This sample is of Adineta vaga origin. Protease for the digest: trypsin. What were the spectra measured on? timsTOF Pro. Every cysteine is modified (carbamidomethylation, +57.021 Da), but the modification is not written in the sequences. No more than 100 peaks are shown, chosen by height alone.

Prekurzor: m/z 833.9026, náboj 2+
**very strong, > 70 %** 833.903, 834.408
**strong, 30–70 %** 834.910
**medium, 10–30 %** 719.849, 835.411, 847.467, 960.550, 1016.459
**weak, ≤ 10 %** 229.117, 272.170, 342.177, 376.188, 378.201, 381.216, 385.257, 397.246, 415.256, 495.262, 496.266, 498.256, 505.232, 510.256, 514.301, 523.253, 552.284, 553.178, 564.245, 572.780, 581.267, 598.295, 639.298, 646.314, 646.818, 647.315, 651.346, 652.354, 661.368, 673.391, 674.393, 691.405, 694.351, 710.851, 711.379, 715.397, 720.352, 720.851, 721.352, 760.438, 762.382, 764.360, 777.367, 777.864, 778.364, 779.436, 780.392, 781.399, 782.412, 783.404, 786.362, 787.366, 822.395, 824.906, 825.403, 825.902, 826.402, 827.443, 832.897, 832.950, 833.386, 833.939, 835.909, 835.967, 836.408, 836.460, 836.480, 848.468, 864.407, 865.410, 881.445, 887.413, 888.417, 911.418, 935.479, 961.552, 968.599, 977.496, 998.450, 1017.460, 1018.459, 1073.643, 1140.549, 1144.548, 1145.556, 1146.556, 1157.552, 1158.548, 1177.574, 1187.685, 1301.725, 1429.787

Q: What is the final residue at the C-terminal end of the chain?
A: K (lysine).

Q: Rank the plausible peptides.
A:
1) LDFFKETFEEFSK (confidence 0.99)

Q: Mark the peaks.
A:
229.117 b2
376.188 b3
381.216 y3
495.262 a4
496.266 a4 isotope
510.256 y4
523.253 b4
552.284 internal FFKE
572.780 y9++
639.298 y5
646.314 y10++
646.818 y10++ isotope
647.315 y10++ 2nd isotope
651.346 b5
652.354 b5 isotope
710.851 y11-H2O++
719.849 y11++
720.352 y11++ isotope
720.851 y11++ 2nd isotope
721.352 y11++ 3rd isotope
762.382 b6-H2O
777.367 y12++
777.864 y12++ isotope
778.364 y12++ 2nd isotope
780.392 b6
781.399 b6 isotope
786.362 y6
787.366 y6 isotope
824.906 parent-H2O++
825.403 parent-H2O++ isotope
825.902 parent-H2O++ 2nd isotope
826.402 parent-H2O++ 3rd isotope
833.903 parent++
834.408 parent++ isotope
834.910 parent++ 2nd isotope
835.411 parent++ 3rd isotope
864.407 b7-NH3
865.410 b7-NH3 isotope
881.445 b7
887.413 y7
888.417 y7 isotope
998.450 y8-H2O
1016.459 y8
1017.460 y8 isotope
1018.459 y8 2nd isotope
1144.548 y9
1145.556 y9 isotope
1146.556 y9 2nd isotope
1157.552 b9
1158.548 b9 isotope